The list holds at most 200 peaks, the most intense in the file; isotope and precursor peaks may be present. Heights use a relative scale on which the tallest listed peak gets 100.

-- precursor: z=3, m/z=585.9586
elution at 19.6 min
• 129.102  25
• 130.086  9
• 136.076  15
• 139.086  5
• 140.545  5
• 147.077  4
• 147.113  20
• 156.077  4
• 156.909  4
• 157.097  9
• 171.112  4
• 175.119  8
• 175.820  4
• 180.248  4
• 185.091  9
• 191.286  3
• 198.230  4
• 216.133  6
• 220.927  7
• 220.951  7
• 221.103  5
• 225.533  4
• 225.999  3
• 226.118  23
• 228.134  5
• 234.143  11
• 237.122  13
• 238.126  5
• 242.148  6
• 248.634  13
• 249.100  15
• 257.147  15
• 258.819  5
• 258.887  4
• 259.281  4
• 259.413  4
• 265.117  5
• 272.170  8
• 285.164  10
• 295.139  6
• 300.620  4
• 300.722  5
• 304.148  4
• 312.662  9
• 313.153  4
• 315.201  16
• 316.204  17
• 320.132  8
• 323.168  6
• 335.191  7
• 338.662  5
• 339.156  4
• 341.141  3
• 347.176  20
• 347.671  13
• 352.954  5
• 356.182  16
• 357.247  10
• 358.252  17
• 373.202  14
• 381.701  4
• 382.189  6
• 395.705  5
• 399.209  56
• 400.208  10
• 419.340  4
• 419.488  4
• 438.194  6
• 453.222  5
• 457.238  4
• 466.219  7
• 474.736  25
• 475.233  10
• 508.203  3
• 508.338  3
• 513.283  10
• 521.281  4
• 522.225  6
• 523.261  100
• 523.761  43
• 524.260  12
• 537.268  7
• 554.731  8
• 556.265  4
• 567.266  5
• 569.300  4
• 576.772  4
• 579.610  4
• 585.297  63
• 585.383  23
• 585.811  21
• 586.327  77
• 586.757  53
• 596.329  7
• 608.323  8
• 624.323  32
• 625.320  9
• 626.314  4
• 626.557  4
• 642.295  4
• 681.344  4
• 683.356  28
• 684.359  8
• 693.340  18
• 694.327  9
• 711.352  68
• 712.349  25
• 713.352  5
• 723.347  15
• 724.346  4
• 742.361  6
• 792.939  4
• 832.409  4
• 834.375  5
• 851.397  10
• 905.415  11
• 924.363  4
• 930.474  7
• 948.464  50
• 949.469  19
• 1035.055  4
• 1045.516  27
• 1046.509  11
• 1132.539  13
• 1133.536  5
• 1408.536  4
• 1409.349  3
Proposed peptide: RQNPQSPPQDSSVTSK
Certainty: 99%
Formula: C71H118N24O28; Theoretical neutral mass: 1754.8547 Da; Error: -0.4 ppm; Source protein: Protein deacetylase HDAC6 (HDAC6, Q9UBN7); Location: 17-32; Precursor neutral mass: 1754.854 Da; Specificity: one end was not made by the enzyme
Ion assignments: 147.113: y1+, 234.143: y2+, 335.191: y3+, 608.323: y6+, 723.347: y7+, 851.397: y8+, 948.464: y9+, 474.736: y9++, 1045.516: y10+, 523.261: y10++, 1132.539: y11+, 453.222: y13+++, 285.164: b2+, 399.209: b3+, 248.634: b4++, 624.323: b5+, 312.662: b5++, 711.352: b6+, 356.182: b6++, 129.102: y1-H2O+, 130.086: y1-NH3+, 216.133: y2-H2O+, 834.375: y8-NH3+, 466.219: y9-NH3++, 382.189: b3-NH3+, 304.148: b5-NH3++, 693.340: b6-H2O+, 694.327: b6-NH3+, 347.176: b6-H2O++, 347.671: b6-NH3++, 395.705: b7-H2O++, 596.329: a5+, 683.356: a6+, 157.097: int. SP-CO, 185.091: int. SP, 226.118: int. PQ, 323.168: int. PPQ, 475.233: y9++ isotope, 523.761: y10++ isotope, 524.260: y10++ 2nd isotope, 684.359: a6+ isotope, 712.349: b6+ isotope, 713.352: b6+ 2nd isotope, 724.346: y7+ isotope, 949.469: y9+ isotope, 1133.536: y11+ isotope

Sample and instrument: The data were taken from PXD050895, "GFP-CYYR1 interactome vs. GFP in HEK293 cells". The biological source of the sample is Homo sapiens. Conditions of this sample: strain: HEK293; material: cell lysate; extract: GFP-Trap affinity pull-down. The proteins had been digested by trypsin. The measurements used Q Exactive HF-X as the mass spectrometer and HCD for fragmentation.